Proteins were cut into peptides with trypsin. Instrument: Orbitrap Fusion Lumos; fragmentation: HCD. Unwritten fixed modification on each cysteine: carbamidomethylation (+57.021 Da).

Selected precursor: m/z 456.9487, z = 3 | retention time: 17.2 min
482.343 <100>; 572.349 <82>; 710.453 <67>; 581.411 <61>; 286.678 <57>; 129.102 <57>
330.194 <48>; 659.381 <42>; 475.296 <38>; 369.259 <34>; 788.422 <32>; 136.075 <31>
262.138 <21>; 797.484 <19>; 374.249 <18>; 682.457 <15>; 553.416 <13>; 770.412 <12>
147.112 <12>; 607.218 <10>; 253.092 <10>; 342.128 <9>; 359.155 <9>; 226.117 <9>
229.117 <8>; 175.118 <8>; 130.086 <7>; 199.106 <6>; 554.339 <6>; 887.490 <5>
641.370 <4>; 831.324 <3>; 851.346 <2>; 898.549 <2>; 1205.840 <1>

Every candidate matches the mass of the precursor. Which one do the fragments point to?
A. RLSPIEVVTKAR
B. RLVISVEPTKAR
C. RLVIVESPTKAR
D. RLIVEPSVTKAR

RLVIVESPTKAR, listed as C. Matched b and y ions per candidate: 3 for A, 9 for B, 14 for C and 5 for D.

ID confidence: high, 99%
Peaks accounted for:
482.343,b4
572.349,y5
710.453,b6
581.411,b5
286.678,y5++
330.194,y6++
659.381,y6
475.296,y4
369.259,b3
788.422,y7
797.484,b7
374.249,y3
682.457,a6
553.416,a5
770.412,y7-H2O
229.117,int VE
175.118,y1
199.106,int PT
554.339,y5-H2O
887.490,y8
641.370,y6-H2O